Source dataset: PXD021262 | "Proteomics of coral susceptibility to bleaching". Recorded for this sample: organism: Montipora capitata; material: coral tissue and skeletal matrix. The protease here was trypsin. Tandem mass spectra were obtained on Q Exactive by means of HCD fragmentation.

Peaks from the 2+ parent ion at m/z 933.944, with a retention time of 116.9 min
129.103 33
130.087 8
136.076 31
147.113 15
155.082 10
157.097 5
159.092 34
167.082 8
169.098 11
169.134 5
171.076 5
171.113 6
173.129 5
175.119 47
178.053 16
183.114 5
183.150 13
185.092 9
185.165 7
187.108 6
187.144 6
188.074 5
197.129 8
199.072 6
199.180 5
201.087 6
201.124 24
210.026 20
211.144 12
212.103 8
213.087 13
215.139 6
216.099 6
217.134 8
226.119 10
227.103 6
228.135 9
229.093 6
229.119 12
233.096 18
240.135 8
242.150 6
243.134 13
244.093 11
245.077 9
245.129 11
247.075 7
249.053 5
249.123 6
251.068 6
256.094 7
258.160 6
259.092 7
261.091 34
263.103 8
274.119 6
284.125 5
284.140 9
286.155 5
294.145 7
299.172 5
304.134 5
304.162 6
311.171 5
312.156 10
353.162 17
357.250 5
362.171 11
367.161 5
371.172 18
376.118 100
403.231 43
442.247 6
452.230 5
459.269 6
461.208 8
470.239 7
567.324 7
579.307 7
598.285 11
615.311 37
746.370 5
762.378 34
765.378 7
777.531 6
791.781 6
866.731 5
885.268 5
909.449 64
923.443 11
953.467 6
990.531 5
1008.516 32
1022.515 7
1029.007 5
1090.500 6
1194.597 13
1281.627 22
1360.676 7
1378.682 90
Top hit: MEDLPSWVFFPDVER
Posterior probability: 99%
Modifications: none | Theoretical neutral mass: 1865.8658 Da | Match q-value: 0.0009
What each peak is: 376.118 -> b3, 1378.682 -> y11, 909.449 -> y7, 175.119 -> y1, 403.231 -> y3, 615.311 -> y5, 159.092 -> W immonium, 261.091 -> b2, 762.378 -> y6, 1008.516 -> y8, 201.124 -> int DL-28, 1281.627 -> y10, 233.096 -> a2, 371.172 -> int PSW, 353.162 -> int PSW-18, 1194.597 -> y9, 213.087 -> int PD, 183.150 -> int LP-28, 229.119 -> int DL, 211.144 -> int LP, 245.129 -> int FP, 598.285 -> y5-17, 312.156 -> int PDV, 245.077 -> int ED, 185.092 -> int PS, 167.082 -> int PS-18, 217.134 -> int FP-28, 470.239 -> int PSWV, 1360.676 -> y11-18, 304.162 -> y2, 258.160 -> int WV-28, 274.119 -> int SW, 286.155 -> int WV, 157.097 -> int PS-28